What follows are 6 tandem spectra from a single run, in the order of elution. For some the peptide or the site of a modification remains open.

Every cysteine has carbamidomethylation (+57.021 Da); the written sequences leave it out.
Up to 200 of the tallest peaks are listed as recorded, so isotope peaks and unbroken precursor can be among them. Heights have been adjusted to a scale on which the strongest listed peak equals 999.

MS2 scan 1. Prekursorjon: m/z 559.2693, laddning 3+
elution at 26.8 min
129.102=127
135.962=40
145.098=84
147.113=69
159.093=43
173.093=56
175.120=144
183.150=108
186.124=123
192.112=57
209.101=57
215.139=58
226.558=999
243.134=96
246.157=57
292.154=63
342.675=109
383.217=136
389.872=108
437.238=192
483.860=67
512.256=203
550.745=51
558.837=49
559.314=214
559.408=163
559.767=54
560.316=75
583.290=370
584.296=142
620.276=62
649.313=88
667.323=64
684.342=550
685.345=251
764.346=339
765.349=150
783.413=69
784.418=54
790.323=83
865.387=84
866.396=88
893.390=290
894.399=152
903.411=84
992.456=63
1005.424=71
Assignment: PPIEPDDEVTAEHAR
Posterior probability: 0.99
Annotation: 145.10 int(TA-CO) | 173.09 int(TA) | 175.12 y1 | 192.11 y3²⁺ | 209.10 int(HA) | 215.14 int(IE-CO) | 243.13 int(IE) | 246.16 y2 | 292.15 y5²⁺ | 342.68 y6²⁺ | 383.22 y3 | 437.24 b4 | 512.26 y4 | 583.29 y5 | 584.30 y5 M+1 | 620.28 y11²⁺ | 649.31 b6 | 667.32 y6-NH3 | 684.34 y6 | 685.35 y6 M+1 | 764.35 b7 | 765.35 b7 M+1 | 783.41 y7 | 784.42 y7 M+1 | 893.39 b8 | 894.40 b8 M+1 | 992.46 b9

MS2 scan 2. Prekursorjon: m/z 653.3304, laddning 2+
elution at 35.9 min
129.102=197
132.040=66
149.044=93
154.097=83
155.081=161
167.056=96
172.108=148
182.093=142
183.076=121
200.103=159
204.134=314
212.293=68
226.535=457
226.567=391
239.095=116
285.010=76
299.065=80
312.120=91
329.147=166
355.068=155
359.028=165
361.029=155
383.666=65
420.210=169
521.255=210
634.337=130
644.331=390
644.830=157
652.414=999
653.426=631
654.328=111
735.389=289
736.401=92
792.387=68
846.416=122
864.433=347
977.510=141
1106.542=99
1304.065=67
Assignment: QAEIE(me)SLTSEGK
Posterior probability: 0.25
Annotation: 129.10 y1-H2O | 172.11 a2 | 182.09 b2-H2O | 183.08 b2-NH3 | 200.10 b2 | 204.13 y2 | 312.12 b3-NH3 | 329.15 b3 | 420.21 y4 | 521.26 y5 | 634.34 y6 | 644.33 precursor-H2O²⁺ | 644.83 precursor-H2O²⁺ M+1 | 846.42 y8-H2O | 864.43 y8 | 977.51 y9 | 1106.54 y10

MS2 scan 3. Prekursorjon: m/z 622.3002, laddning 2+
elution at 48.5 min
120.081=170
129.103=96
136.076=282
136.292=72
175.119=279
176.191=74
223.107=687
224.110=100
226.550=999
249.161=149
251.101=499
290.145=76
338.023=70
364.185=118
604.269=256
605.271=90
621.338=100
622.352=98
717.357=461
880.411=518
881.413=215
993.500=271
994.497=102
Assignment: SYLYLAN(deam)QDR
Posterior probability: 0.50
Runners-up: SYLYLANQ(deam)DR (confidence 0.50)
Annotation for the first candidate: 136.08 Y immonium | 175.12 y1 | 223.11 a2 | 224.11 a2 M+1 | 251.10 b2 | 290.15 y2 | 364.19 b3 | 604.27 y5 | 605.27 y5 M+1 | 717.36 y6 | 880.41 y7 | 881.41 y7 M+1 | 993.50 y8 | 994.50 y8 M+1

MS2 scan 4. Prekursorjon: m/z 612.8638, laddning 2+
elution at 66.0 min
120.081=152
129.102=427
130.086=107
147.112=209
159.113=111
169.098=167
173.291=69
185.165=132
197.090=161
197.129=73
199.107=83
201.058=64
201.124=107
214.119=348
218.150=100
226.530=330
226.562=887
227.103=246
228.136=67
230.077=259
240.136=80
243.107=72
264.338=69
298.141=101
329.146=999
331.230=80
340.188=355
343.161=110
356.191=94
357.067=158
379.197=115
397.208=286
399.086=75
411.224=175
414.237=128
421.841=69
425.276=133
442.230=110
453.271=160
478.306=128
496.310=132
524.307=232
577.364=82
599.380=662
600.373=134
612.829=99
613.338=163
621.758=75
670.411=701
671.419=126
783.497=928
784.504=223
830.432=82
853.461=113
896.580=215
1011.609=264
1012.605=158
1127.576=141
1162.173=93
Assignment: VNDIIAPELIK
Posterior probability: 0.99
Annotation: 129.10 y1-H2O | 130.09 y1-NH3 | 147.11 y1 | 169.10 int(AP) | 197.09 b2-NH3 | 199.11 int(PE-CO) | 214.12 b2 | 227.10 int(PE) | 230.08 int(ND) | 298.14 int(APE) | 329.15 b3 | 340.19 int(PEL) | 343.16 int(NDI) | 411.22 int(IAPE) | 414.24 a4 | 442.23 b4 | 453.27 int(PELI) | 599.38 y5 | 670.41 y6 | 671.42 y6 M+1 | 783.50 y7 | 784.50 y7 M+1 | 896.58 y8 | 1011.61 y9 | 1012.61 y9 M+1

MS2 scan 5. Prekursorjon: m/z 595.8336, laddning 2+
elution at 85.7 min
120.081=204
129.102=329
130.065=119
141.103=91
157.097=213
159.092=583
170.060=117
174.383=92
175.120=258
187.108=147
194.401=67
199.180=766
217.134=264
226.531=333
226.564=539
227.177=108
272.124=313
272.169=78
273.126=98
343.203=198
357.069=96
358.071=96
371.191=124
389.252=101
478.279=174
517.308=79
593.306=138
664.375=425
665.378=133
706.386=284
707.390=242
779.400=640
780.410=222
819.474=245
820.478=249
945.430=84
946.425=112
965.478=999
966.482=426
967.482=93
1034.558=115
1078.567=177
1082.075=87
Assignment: GVDVIIDFVGR selected as M+1
Posterior probability: 0.99
Annotation: 120.08 F immonium | 129.10 a2 | 157.10 b2 | 175.12 y1 | 272.12 b3 | 273.13 b3 M+1 | 371.19 b4 | 478.28 y4 | 593.31 y5 | 706.39 y6 | 707.39 y6 M+1 | 819.47 y7 | 820.48 y7 M+1

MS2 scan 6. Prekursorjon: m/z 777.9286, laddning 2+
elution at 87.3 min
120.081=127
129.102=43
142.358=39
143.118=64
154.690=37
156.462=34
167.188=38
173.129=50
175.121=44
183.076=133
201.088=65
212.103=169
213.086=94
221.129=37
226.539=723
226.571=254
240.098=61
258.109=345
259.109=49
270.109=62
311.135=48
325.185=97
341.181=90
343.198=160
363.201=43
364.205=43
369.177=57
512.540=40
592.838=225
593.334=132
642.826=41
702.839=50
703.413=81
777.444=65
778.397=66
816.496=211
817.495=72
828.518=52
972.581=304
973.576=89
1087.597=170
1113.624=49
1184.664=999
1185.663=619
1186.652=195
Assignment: no peptide assigned

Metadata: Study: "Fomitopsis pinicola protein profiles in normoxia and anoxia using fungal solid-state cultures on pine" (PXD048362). Sample source (organism): Fomitopsis pinicola. The proteins had been digested by trypsin. Measured on Orbitrap Exploris 480.